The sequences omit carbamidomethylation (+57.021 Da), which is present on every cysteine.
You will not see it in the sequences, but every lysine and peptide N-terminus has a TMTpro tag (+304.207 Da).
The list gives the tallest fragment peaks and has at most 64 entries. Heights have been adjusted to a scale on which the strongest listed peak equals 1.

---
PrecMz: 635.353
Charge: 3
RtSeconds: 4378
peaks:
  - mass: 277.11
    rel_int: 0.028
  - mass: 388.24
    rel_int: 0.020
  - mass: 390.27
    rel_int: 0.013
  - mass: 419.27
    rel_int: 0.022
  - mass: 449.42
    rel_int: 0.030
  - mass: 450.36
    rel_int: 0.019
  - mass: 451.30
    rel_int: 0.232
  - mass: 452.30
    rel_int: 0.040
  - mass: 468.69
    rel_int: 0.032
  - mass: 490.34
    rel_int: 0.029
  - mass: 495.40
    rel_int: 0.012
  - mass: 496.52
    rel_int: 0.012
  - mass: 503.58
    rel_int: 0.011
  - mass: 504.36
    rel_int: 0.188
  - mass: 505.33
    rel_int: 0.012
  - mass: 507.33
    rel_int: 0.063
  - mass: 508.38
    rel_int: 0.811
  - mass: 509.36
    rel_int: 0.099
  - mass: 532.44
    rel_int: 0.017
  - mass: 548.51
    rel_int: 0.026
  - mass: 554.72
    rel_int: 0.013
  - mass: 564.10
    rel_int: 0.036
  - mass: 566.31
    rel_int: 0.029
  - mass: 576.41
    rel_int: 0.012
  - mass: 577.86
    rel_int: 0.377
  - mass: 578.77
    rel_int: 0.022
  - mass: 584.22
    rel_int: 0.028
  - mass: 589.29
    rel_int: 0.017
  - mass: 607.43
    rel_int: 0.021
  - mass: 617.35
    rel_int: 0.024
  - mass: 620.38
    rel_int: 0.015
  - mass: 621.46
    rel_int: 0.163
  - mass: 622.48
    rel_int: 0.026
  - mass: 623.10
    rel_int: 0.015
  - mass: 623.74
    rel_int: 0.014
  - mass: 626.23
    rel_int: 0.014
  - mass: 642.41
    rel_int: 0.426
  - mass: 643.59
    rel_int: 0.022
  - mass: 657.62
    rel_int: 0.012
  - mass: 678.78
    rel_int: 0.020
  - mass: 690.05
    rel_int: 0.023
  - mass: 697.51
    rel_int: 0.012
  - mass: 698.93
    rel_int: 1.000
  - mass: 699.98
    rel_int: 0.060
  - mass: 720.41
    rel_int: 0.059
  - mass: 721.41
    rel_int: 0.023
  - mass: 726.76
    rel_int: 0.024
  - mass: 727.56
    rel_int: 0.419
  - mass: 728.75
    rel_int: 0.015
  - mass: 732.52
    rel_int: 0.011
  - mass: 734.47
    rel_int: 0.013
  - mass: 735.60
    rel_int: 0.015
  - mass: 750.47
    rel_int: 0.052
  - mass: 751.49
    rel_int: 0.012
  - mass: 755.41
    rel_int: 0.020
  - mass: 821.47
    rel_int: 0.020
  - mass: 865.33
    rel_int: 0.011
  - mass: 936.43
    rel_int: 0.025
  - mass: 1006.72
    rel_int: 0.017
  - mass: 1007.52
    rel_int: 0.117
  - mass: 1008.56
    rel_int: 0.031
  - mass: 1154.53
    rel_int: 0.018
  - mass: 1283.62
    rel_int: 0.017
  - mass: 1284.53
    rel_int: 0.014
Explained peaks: {"451.30": "y1 +K", "508.38": "y2 +G", "621.46": "y3 +L", "750.47": "y4 +E", "449.42": "y5 2+ +F", "419.27": "b1 +N", "720.41": "b4 +LGM", "936.43": "b6 +TD", "468.69": "b6 2+", "1007.52": "b7 +A", "577.86": "b8 2+ +F", "1283.62": "b9 +E", "642.41": "b9 2+", "698.93": "b10 2+ +L", "727.56": "b11 2+ +G", "490.34": "y2-H2O", "690.05": "b10-H2O 2+", "504.36": "a2 or b7 2+", "452.30": "y1 13C", "509.36": "y2 13C", "622.48": "y3 13C", "721.41": "b4 13C", "751.49": "y4 13C", "1008.56": "b7 13C", "1284.53": "b9 13C"}
Best match: NLGMTDAFELGK
Confidence: 0.99
PTMs: only the fixed ones; Elemental formula: C72[13C]14H140N16[15N]4O25S; Intensity explained: 85%; Backbone bonds with an ion: 8 of 11; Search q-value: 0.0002; Precursor neutral mass: 1903.037 Da

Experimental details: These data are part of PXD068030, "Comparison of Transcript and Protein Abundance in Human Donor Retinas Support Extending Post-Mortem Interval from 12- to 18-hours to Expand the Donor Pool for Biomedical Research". Sample: Homo sapiens. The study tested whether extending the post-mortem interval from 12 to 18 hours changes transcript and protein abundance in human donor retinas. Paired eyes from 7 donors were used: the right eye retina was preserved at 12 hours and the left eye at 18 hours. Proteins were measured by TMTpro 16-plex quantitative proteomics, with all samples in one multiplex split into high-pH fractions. Conditions of this sample: material: retina (macular punch inferior to fovea); mixed in multiplex: post-mortem interval 12 h and 18 h, 7 donors; fraction: high pH fraction 29% acetonitrile. The proteins were cleaved with trypsin. The measurements used Orbitrap Eclipse as the mass spectrometer and CID for fragmentation. Fragment masses are of low resolution, good to about 0.5 m/z.